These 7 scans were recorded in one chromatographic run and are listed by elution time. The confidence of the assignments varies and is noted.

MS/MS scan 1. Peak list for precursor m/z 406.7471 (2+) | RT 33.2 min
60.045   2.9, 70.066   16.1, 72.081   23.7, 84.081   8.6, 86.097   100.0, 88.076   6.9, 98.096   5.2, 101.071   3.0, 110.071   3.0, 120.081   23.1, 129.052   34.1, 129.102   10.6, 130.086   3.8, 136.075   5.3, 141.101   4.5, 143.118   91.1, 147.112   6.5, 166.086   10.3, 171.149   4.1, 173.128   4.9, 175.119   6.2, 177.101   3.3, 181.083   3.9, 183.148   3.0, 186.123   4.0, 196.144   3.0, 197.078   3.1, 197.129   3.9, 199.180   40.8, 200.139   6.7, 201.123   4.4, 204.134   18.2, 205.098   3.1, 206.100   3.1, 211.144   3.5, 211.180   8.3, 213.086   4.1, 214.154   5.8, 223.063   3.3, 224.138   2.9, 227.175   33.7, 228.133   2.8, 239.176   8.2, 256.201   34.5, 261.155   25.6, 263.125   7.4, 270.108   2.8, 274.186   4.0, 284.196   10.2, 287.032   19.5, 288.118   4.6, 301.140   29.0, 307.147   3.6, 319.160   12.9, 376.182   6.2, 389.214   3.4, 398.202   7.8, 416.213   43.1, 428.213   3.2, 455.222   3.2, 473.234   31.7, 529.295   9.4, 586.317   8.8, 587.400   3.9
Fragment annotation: {"y1 +K": 147.112, "y2 +G": 204.134, "y3 +D": 319.160, "y4 +P": 416.213, "y5 +I": 529.295, "b2 +[Carbamidomethyl]-LL": 284.196, "y1-H2O": 129.102, "y1-NH3": 130.086, "y2-H2O": 186.123, "y4-H2O": 398.202, "a1": 143.118, "a2": 256.201, "internal-IP-CO": 183.148, "internal-LI-CO": 199.180, "internal-IP": 211.144, "internal-PD": 213.086, "internal-LI": 227.175, "internal-PDG": 270.108, "imm P": 70.066, "imm K-NH3": 84.081, "imm L/I": 86.097}
Likeliest peptide: [Carbamidomethyl]-LLIPDGK
Match probability: 0.75

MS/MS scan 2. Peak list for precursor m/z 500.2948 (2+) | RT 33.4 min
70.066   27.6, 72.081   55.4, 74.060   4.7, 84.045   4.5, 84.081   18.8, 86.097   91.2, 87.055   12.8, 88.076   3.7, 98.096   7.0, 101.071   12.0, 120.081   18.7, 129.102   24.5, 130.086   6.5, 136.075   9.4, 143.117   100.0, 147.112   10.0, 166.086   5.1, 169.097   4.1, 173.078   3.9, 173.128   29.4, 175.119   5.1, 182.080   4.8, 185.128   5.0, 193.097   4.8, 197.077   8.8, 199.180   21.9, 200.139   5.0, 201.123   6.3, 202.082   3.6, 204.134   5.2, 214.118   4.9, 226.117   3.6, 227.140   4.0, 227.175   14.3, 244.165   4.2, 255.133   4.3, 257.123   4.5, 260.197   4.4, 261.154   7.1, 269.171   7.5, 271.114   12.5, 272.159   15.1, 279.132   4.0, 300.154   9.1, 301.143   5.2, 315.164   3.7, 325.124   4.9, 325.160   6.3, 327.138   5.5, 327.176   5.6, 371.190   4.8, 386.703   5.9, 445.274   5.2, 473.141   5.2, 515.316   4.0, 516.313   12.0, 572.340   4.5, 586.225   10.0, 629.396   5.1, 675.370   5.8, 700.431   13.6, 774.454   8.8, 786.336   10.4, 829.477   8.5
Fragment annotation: {"y1 +K": 147.112, "y2 +L": 260.197, "y4 +GQ": 445.274, "y5 +A": 516.313, "y6 +I": 629.396, "y7 +A": 700.431, "y8 +E": 829.477, "b2 +[Carbamidomethyl]-LE": 300.154, "b3 +A": 371.190, "y1-H2O": 129.102, "y1-NH3": 130.086, "a1": 143.117, "a2": 272.159, "internal-AGQ": 257.123, "imm E-H2O": 84.045, "imm K-NH3": 84.081, "imm L/I": 86.097, "imm Q": 101.071}
Likeliest peptide: [Carbamidomethyl]-LEAIAGQLK
Match probability: 0.75

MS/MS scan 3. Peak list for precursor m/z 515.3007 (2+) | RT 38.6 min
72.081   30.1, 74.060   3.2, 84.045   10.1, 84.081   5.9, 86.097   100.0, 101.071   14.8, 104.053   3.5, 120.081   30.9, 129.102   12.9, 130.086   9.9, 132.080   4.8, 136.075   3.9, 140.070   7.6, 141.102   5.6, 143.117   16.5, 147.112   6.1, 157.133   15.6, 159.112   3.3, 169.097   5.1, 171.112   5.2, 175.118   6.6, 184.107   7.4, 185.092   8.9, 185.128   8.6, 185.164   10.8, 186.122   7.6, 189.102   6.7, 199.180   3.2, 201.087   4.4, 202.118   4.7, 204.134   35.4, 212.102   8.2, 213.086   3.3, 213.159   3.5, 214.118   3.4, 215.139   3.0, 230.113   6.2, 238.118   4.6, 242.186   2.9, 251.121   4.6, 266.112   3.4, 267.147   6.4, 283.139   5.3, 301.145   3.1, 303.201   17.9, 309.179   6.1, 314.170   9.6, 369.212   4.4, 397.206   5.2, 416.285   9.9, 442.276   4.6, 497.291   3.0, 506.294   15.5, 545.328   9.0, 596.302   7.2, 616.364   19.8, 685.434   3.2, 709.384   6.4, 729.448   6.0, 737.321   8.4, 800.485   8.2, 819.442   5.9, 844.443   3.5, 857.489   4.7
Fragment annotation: -
Likeliest peptide: none found

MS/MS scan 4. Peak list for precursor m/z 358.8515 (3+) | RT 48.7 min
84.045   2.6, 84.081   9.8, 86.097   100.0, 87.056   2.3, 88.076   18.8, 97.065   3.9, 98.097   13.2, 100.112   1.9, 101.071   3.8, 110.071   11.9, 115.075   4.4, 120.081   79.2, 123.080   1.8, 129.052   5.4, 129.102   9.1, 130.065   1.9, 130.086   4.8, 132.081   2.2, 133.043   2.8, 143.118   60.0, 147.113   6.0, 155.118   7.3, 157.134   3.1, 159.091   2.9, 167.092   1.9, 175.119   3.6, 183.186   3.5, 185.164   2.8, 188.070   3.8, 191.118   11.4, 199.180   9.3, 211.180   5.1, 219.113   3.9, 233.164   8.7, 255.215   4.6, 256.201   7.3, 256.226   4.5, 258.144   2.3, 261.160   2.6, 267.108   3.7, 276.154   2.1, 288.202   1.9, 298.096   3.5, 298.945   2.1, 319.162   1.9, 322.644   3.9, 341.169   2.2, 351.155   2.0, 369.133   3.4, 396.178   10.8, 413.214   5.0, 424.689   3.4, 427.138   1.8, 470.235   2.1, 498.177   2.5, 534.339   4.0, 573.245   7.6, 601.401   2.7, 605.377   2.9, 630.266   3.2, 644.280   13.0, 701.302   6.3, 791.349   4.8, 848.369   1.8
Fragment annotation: {"y1 +K": 147.113, "y2 +E": 276.154, "y3 +H": 413.214, "y4 +C[Carbamidomethyl]": 573.245, "y5 +A": 644.280, "y5++": 322.644, "y6 +F": 791.349, "y6++": 396.178, "y1-H2O": 129.102, "y1-NH3": 130.086, "y2-H2O": 258.144, "a1": 143.118, "a2": 256.201, "internal-FA-CO": 191.118, "internal-FA": 219.113, "internal-IF-CO": 233.164, "internal-IF": 261.160, "internal-HE": 267.108, "internal-C[Carbamidomethyl]H": 298.096, "internal-AC[Carbamidomethyl]H": 369.133, "internal-C[Carbamidomethyl]HE": 427.138, "internal-AC[Carbamidomethyl]HE": 498.177, "imm E-H2O": 84.045, "imm K-NH3": 84.081, "imm L/I": 86.097, "imm H": 110.071, "imm F": 120.081, "imm C(cam)": 133.043}
Likeliest peptide: [Carbamidomethyl]-LIFAC[Carbamidomethyl]HEK
Match probability: 0.75

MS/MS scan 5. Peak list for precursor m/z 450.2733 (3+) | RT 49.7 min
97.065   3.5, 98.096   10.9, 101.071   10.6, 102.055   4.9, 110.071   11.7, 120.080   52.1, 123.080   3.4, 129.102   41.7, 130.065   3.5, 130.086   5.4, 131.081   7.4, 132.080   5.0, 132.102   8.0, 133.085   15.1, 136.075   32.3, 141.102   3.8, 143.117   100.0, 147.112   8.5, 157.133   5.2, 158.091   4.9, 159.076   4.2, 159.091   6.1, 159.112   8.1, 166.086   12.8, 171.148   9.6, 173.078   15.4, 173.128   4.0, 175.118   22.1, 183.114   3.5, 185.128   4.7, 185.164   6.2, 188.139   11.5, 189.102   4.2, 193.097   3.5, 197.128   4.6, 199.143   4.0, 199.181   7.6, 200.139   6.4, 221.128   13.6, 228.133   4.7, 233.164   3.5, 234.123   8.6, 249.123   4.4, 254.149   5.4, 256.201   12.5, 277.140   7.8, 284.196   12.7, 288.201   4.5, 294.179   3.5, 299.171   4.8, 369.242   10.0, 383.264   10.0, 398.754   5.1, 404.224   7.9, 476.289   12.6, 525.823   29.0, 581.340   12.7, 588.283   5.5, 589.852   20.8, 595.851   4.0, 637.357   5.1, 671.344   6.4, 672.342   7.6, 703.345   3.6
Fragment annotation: {"y1 +R": 175.118, "y6++": 369.242, "y8++ +VD": 476.289, "y9++ +V": 525.823, "y10++ +Q": 589.852, "b2 +[Carbamidomethyl]-LQ": 299.171, "y1-NH3": 158.091, "y10-NH3++": 581.340, "a1": 143.117, "imm Q": 101.071}
Likeliest peptide: [Carbamidomethyl]-LQVVDRPLPVR
Match probability: 0.85
Mods: carbamidomethylation on the N-terminus | Molecular formula: C60H105N19O16

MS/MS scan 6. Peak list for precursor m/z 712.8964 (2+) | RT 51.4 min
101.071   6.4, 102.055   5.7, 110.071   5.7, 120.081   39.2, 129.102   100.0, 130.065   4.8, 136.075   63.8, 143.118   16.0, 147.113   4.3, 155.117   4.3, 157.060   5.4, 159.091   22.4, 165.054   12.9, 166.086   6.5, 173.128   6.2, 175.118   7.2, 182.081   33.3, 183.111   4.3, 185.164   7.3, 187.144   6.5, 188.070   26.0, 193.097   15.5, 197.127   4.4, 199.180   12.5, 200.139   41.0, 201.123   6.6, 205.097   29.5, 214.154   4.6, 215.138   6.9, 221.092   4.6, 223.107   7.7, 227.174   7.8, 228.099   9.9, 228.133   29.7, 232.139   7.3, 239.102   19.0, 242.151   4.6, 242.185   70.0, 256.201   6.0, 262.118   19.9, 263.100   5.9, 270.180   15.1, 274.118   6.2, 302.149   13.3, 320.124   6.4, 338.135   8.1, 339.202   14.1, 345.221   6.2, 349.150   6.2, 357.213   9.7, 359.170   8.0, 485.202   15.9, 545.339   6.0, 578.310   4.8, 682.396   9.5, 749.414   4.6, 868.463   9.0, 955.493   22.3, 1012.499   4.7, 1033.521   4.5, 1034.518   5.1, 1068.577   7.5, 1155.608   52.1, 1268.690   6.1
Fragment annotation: -
Likeliest peptide: no confident match

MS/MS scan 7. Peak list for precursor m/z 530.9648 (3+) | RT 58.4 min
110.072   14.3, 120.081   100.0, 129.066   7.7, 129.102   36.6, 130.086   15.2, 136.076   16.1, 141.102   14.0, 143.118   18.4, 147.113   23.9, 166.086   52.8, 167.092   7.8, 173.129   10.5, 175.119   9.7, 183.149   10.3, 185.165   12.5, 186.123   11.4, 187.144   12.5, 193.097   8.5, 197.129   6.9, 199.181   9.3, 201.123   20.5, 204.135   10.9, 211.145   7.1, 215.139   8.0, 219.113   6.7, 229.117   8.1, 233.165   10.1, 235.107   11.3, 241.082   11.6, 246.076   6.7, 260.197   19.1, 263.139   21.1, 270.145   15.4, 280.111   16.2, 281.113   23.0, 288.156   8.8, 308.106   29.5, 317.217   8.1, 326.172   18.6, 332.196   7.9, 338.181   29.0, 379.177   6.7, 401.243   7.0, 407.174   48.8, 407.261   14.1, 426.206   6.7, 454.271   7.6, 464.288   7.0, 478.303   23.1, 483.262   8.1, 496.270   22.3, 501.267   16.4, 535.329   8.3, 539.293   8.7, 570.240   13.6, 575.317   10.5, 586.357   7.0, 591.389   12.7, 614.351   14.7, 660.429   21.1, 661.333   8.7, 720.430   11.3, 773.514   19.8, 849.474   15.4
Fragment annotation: {"y1 +K": 147.113, "y2 +L": 260.197, "y3 +F": 407.261, "y3++": 204.135, "y4 +A": 478.303, "y5 +I": 591.389, "y6 +E": 720.430, "y7 +E": 849.474, "b1 +[Carbamidomethyl]-K": 186.123, "b4 +VES": 501.267, "b5 +L": 614.351, "y1-H2O": 129.102, "y1-NH3": 130.086, "b4-H2O": 483.262, "a5": 586.357, "internal-IAF": 332.196, "imm F": 120.081}
Likeliest peptide: [Carbamidomethyl]-KVESLQEEIAFLK
Match probability: 0.70

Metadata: Sample details: genotype: wild type; material: lung. Proteolytic enzyme: trypsin. How were the ions fragmented? By HCD.